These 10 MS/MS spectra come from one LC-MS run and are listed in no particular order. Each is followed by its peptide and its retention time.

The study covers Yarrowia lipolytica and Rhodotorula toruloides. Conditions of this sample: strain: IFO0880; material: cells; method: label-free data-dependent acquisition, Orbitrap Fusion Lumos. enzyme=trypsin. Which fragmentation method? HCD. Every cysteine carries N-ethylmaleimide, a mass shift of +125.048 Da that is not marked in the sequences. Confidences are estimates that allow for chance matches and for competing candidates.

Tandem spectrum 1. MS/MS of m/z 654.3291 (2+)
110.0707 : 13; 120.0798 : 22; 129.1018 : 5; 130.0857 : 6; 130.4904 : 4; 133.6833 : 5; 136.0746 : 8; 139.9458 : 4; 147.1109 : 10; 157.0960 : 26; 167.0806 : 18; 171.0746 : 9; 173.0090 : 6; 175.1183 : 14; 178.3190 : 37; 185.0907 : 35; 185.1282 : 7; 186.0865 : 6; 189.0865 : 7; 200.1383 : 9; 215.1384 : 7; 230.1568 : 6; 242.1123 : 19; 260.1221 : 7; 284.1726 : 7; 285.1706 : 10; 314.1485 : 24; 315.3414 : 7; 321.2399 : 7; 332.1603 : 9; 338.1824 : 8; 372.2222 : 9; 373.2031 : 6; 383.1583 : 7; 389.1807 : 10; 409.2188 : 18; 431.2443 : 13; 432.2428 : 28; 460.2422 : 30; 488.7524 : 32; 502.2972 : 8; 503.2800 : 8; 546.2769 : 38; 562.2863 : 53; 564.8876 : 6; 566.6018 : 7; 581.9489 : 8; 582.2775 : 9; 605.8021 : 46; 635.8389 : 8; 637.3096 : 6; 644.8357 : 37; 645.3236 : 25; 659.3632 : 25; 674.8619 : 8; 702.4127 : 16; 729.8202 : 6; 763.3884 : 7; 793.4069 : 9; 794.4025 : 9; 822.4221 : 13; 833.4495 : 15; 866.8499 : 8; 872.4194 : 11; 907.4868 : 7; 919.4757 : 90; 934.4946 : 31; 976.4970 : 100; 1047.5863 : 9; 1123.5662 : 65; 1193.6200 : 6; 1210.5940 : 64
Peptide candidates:
1. PSFGPYLHAYR 0.99
Interpreted peaks: imm. H at 110.0707, imm. F at 120.0798, imm. Y at 136.0746, a2 at 157.0960, b2-H2O at 167.0806, y1 at 175.1183, b2 at 185.0907, b3-H2O at 314.1485, b3 at 332.1603, y2 at 338.1824, b4 at 389.1807, y3 at 409.2188, y7(2+) at 460.2422, y8(2+) at 488.7524, y4 at 546.2769, y9(2+) at 562.2863, y10(2+) at 605.8021, p-H2O(2+) at 645.3236, y5 at 659.3632, y6 at 822.4221, y7 at 919.4757, y8 at 976.4970, y9 at 1123.5662, y10 at 1210.5940
RT (min): 52.7

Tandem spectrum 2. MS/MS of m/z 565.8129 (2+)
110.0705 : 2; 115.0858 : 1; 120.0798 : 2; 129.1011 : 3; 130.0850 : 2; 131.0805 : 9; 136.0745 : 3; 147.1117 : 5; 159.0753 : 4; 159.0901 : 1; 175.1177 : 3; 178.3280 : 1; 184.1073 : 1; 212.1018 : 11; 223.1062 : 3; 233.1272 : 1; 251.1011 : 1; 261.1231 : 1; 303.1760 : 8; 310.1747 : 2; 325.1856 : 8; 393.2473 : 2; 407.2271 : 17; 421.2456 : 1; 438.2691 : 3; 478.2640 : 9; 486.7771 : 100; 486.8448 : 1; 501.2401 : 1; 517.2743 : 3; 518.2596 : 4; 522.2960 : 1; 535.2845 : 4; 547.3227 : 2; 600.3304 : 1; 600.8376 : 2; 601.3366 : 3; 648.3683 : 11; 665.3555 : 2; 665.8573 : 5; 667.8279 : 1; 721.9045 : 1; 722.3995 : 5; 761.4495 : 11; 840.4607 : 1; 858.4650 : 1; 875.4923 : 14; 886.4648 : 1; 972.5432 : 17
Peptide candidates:
1. SAPNLLQPYK 0.99
Interpreted peaks: y1-H2O at 129.1011, y1-NH3 at 130.0850, a2 at 131.0805, imm. Y at 136.0745, y1 at 147.1117, b2 at 159.0753, int PN-CO at 184.1073, int PN at 212.1018, int PY-CO at 233.1272, int PY at 261.1231, y2 at 310.1747, int PNL at 325.1856, y3 at 407.2271, int PNLL at 438.2691, y8-NH3(2+) at 478.2640, y8(2+) at 486.7771, y4-H2O at 517.2743, y4-NH3 at 518.2596, y9(2+) at 522.2960, y4 at 535.2845, y5 at 648.3683, y6 at 761.4495, y7-NH3 at 858.4650, y7 at 875.4923, y8 at 972.5432
RT (min): 49.6

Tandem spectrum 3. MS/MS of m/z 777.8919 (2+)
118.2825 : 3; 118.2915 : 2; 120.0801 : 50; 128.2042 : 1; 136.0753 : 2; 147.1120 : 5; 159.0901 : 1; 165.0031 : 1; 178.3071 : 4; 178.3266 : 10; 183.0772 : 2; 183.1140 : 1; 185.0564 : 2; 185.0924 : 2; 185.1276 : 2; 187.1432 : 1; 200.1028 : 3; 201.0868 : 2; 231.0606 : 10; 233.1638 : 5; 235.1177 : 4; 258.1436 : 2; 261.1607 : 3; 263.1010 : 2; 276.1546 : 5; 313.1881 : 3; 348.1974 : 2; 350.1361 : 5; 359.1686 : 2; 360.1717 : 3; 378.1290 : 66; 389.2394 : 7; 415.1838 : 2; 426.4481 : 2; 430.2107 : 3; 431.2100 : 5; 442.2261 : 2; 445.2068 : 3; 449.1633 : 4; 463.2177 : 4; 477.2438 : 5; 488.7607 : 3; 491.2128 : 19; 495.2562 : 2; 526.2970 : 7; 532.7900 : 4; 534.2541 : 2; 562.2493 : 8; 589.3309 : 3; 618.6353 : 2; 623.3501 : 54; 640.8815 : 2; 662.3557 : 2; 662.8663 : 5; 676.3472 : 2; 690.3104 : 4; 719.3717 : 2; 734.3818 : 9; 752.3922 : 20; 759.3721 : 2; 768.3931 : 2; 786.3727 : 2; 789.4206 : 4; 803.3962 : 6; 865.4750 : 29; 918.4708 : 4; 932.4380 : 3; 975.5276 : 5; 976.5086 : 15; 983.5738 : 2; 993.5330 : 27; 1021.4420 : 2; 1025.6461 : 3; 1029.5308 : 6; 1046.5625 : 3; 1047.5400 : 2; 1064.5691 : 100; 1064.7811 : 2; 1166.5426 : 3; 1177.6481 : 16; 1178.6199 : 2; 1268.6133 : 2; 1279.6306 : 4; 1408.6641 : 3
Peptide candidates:
1. DDFIAQLEPHLEK 0.99
Interpreted peaks: imm. F at 120.0801, y1 at 147.1120, int IA at 185.1276, int AQ at 200.1028, b2 at 231.0606, int FI-CO at 233.1638, int PH at 235.1177, y2-H2O at 258.1436, int FI at 261.1607, int DF at 263.1010, y2 at 276.1546, int IAQ at 313.1881, a3 at 350.1361, b3 at 378.1290, y3 at 389.2394, int AQLE at 442.2261, a4 at 463.2177, int LEPH at 477.2438, y8-NH3(2+) at 488.7607, b4 at 491.2128, y4 at 526.2970, y9(2+) at 532.7900, a5 at 534.2541, b5 at 562.2493, y10(2+) at 589.3309, y5 at 623.3501, y11(2+) at 662.8663, b6 at 690.3104, y6-H2O at 734.3818, y6 at 752.3922, b7-NH3 at 786.3727, b7 at 803.3962, y7 at 865.4750, b8 at 932.4380, y8-H2O at 975.5276, y8-NH3 at 976.5086, y8 at 993.5330, y9-H2O at 1046.5625, y9-NH3 at 1047.5400, y9 at 1064.5691, b10 at 1166.5426, y10 at 1177.6481, b11 at 1279.6306, b12 at 1408.6641
RT (min): 82.1

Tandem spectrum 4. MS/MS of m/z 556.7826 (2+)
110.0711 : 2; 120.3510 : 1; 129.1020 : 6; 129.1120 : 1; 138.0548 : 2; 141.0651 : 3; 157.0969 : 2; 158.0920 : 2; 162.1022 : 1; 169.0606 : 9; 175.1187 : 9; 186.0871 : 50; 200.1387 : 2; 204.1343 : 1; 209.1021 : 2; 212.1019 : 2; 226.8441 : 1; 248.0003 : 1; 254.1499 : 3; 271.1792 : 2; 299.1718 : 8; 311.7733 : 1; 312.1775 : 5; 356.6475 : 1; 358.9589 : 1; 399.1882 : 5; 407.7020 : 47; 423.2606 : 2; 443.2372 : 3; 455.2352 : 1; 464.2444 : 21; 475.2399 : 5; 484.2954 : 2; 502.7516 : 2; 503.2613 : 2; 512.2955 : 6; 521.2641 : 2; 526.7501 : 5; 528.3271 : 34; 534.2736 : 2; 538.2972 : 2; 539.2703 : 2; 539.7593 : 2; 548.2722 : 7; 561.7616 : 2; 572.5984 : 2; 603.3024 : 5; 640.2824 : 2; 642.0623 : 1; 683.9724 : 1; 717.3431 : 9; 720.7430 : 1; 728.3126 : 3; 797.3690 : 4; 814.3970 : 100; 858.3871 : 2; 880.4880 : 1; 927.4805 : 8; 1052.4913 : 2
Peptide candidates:
1. ANLPNQYHR 0.99
Interpreted peaks: imm. H at 110.0711, imm. R at 129.1120, a2 at 158.0920, b2-NH3 at 169.0606, y1 at 175.1187, b2 at 186.0871, int PN at 212.1019, a3 at 271.1792, b3 at 299.1718, y2 at 312.1775, y6-NH3(2+) at 399.1882, y6(2+) at 407.7020, y7(2+) at 464.2444, y3 at 475.2399, y8(2+) at 521.2641, p-NH3(2+) at 548.2722, y4 at 603.3024, int PNQYH at 640.2824, y5 at 717.3431, y6-NH3 at 797.3690, y6 at 814.3970, y7 at 927.4805
RT (min): 19.4

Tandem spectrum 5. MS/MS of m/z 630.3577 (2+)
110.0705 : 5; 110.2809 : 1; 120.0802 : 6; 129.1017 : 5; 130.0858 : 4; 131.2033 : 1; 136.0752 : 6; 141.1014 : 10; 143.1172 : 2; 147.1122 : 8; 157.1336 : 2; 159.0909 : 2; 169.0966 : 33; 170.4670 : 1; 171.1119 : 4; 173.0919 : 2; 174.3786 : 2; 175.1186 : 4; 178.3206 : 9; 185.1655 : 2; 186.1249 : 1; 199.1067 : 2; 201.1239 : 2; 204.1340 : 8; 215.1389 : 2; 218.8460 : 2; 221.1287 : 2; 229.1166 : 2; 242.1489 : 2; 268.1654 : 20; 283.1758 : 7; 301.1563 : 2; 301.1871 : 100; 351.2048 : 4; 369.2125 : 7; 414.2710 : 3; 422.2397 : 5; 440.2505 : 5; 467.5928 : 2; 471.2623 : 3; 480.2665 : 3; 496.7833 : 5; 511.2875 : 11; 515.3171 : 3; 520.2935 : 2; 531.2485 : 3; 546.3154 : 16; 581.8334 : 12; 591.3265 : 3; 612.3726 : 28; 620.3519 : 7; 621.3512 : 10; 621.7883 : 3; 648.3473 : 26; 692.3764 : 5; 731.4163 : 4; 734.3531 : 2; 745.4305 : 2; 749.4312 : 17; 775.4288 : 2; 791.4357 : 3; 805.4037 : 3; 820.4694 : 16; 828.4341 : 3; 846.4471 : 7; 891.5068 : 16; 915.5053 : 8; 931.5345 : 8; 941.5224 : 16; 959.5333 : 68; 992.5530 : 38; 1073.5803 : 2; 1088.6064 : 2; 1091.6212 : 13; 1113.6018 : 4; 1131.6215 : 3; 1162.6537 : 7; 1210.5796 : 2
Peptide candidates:
1. PAVTAAHPTIPGK 0.99
Interpreted peaks: imm. H at 110.0705, y1-H2O at 129.1017, y1-NH3 at 130.0858, a2 at 141.1014, int AV-CO at 143.1172, y1 at 147.1122, b2 at 169.0966, int AV at 171.1119, int TA at 173.0919, y2-H2O at 186.1249, int PT at 199.1067, int VT at 201.1239, y2 at 204.1340, int TI at 215.1389, b3 at 268.1654, y3-H2O at 283.1758, y3 at 301.1871, b4-H2O at 351.2048, b4 at 369.2125, y4 at 414.2710, b5-H2O at 422.2397, b5 at 440.2505, b10-H2O(2+) at 471.2623, b10(2+) at 480.2665, y10(2+) at 496.7833, b6 at 511.2875, y5 at 515.3171, y11(2+) at 546.3154, y12(2+) at 581.8334, y6 at 612.3726, a7 at 620.3519, p-H2O(2+) at 621.3512, b7 at 648.3473, y7-H2O at 731.4163, y7 at 749.4312, y8 at 820.4694, b9-H2O at 828.4341, b9 at 846.4471, y9 at 891.5068, a10 at 931.5345, b10-H2O at 941.5224, b10 at 959.5333, y10 at 992.5530, y11 at 1091.6212, b12 at 1113.6018, y12 at 1162.6537
RT (min): 69.0

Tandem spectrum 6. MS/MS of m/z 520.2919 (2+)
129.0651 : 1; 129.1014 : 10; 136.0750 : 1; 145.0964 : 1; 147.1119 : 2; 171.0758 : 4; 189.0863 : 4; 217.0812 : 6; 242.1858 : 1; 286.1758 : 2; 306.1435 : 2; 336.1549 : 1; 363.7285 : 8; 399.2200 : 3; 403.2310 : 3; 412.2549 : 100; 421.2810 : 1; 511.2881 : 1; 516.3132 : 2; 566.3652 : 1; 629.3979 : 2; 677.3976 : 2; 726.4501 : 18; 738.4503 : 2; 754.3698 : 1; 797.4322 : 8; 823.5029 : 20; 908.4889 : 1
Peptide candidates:
1. TDPPLIAGQK 0.99
Interpreted peaks: int AG at 129.0651, y1-H2O at 129.1014, y1 at 147.1119, a2 at 189.0863, b2 at 217.0812, y7(2+) at 363.7285, y4 at 403.2310, y8(2+) at 412.2549, int PPLI at 421.2810, p-H2O(2+) at 511.2881, y5 at 516.3132, y6 at 629.3979, y7 at 726.4501, y8 at 823.5029
RT (min): 36.8

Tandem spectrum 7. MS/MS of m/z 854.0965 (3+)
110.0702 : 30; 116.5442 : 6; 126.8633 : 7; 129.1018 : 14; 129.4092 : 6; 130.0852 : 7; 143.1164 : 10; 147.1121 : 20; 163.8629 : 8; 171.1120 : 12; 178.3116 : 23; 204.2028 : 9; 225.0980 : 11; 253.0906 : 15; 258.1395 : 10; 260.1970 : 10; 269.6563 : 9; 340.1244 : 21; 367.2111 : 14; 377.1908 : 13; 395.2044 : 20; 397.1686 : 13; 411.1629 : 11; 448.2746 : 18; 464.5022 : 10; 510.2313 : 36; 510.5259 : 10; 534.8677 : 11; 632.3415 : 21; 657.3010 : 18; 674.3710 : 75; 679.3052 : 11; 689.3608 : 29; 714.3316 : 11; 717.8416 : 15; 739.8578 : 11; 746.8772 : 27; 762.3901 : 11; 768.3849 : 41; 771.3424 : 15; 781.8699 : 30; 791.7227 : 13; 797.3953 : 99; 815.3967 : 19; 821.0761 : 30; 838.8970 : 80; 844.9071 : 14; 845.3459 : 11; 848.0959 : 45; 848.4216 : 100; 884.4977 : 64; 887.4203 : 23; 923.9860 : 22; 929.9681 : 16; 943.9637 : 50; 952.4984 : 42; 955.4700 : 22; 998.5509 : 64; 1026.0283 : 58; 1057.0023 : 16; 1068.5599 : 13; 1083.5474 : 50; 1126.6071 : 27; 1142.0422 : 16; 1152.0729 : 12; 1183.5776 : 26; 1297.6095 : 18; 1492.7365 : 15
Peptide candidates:
1. VASHDFGGIAIDNHQNPLPESTLK 0.99
Interpreted peaks: imm. H at 110.0702, y1-H2O at 129.1018, y1-NH3 at 130.0852, a2 at 143.1164, y1 at 147.1121, b2 at 171.1120, int SH at 225.0980, y2 at 260.1970, int SHD at 340.1244, a4 at 367.2111, b4-H2O at 377.1908, b4 at 395.2044, int ASHD at 411.1629, y4 at 448.2746, b5 at 510.2313, y11(2+) at 632.3415, b6 at 657.3010, y6 at 674.3710, y12(2+) at 689.3608, b7 at 714.3316, b14(2+) at 717.8416, y13(2+) at 746.8772, y21(3+) at 768.3849, b8 at 771.3424, b15(2+) at 781.8699, y22(3+) at 797.3953, y23(3+) at 821.0761, b16(2+) at 838.8970, p-H2O(3+) at 848.0959, p-NH3(3+) at 848.4216, y8 at 884.4977, b17(2+) at 887.4203, y17(2+) at 923.9860, b18(2+) at 943.9637, y18(2+) at 952.4984, b10 at 955.4700, y9 at 998.5509, y19(2+) at 1026.0283, b20(2+) at 1057.0023, b11 at 1068.5599, y20(2+) at 1083.5474, y10 at 1126.6071, b22-H2O(2+) at 1142.0422, y21(2+) at 1152.0729, b12 at 1183.5776, b13 at 1297.6095, y13 at 1492.7365
RT (min): 66.6

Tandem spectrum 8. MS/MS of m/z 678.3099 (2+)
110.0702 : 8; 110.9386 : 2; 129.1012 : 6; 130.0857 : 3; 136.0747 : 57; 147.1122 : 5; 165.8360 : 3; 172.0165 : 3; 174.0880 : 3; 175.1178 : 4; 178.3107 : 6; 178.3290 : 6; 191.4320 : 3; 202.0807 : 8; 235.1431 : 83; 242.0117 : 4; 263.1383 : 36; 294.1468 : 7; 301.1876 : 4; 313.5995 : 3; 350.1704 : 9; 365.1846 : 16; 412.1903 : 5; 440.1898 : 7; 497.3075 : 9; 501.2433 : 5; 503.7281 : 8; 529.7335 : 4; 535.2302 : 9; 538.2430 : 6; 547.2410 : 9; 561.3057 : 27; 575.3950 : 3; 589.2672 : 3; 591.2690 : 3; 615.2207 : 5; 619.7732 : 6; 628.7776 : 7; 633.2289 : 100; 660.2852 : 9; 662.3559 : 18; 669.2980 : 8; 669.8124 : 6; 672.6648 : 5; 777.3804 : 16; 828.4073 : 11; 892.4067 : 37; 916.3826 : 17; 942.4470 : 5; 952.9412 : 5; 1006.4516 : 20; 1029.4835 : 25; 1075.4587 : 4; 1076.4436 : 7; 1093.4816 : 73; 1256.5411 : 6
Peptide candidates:
1. VYSNN(+0.98)DTPVAM(+15.99)K 0.98
Interpreted peaks: y1-H2O at 129.1012, y1-NH3 at 130.0857, imm. Y at 136.0747, y1 at 147.1122, int SN-CO at 174.0880, int SN at 202.0807, a2 at 235.1431, b2 at 263.1383, y2 at 294.1468, y3-CH4SO at 301.1876, b3 at 350.1704, y3 at 365.1846, y5-CH4SO at 497.3075, y9(2+) at 503.7281, y10-H2O(2+) at 538.2430, y10(2+) at 547.2410, y5 at 561.3057, y11-H2O(2+) at 619.7732, y11(2+) at 628.7776, y6 at 662.3559, p-H2O(2+) at 669.2980, y7 at 777.3804, y8-CH4SO at 828.4073, y8 at 892.4067, y9-CH4SO at 942.4470, y9 at 1006.4516, y10-CH4SO at 1029.4835, y10 at 1093.4816, y11 at 1256.5411
RT (min): 23.9

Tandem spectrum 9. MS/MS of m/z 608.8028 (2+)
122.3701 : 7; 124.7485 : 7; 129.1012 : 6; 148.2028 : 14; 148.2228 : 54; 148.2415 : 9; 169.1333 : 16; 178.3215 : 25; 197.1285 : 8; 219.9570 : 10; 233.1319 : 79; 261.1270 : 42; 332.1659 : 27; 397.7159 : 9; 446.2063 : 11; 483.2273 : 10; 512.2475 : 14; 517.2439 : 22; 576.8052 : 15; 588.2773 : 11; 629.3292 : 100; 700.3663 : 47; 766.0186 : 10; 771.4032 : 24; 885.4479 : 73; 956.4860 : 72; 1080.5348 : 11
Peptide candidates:
1. M(+15.99)LANAAPQEQK 0.99
Interpreted peaks: y1-H2O at 129.1012, b2-CH4SO at 197.1285, a2 at 233.1319, b2 at 261.1270, b3 at 332.1659, b4 at 446.2063, b5 at 517.2439, p-CH4SO(2+) at 576.8052, y5 at 629.3292, y6 at 700.3663, y7 at 771.4032, y8 at 885.4479, y9 at 956.4860
RT (min): 18.6

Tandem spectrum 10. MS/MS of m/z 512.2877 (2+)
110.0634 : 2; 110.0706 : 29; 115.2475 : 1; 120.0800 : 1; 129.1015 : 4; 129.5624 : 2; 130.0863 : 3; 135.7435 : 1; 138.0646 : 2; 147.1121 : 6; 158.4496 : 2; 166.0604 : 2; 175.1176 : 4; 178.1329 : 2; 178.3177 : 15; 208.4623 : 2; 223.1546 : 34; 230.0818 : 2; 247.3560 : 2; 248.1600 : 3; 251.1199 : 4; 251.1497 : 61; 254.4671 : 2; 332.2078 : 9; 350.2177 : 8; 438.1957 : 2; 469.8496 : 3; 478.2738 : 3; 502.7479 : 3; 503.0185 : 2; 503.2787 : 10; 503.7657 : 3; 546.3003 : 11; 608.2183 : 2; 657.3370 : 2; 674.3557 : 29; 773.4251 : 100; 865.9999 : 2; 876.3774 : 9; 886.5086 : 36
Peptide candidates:
1. HLVQSGVQR 0.99
Interpreted peaks: imm. H at 110.0706, y1 at 175.1176, a2 at 223.1546, b2 at 251.1497, b3-H2O at 332.2078, b3 at 350.2177, b4 at 478.2738, p-H2O(2+) at 503.2787, y5 at 546.3003, y6 at 674.3557, y7 at 773.4251, y8 at 886.5086
RT (min): 15.8